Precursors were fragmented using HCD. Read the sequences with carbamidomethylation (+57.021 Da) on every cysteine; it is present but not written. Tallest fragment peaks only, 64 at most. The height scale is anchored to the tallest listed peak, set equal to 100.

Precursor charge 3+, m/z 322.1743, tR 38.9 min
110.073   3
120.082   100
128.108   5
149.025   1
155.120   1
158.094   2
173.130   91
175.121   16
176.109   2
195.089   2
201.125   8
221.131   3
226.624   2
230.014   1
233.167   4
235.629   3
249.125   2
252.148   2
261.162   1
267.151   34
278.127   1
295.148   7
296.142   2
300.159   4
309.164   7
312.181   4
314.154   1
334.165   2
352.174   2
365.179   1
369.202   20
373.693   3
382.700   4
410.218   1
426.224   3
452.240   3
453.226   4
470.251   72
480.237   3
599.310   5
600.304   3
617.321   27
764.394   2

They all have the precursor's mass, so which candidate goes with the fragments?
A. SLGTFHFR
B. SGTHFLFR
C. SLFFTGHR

C
The b and y ion matches total 4 for A, 1 for B and 10 for C.

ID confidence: 99%
Explained peaks: {"y1": 175.121, "y2": 312.181, "y3": 369.202, "y4": 470.251, "y4^2": 235.629, "y5": 617.321, "y5^2": 309.164, "y6": 764.394, "y6^2": 382.700, "b2": 201.125, "y1-NH3": 158.094, "y3-NH3": 352.174, "y4-H2O": 452.240, "y4-NH3": 453.226, "y4-H2O^2": 226.624, "y5-H2O": 599.310, "y5-H2O^2": 300.159, "y6-H2O^2": 373.693, "a2": 173.130, "GH internal": 195.089, "FT-CO internal": 221.131, "LF-CO internal": 233.167, "FT internal": 249.125, "LF internal": 261.162, "FF-CO internal": 267.151, "FF internal": 295.148, "imm. H": 110.073, "imm. F": 120.082}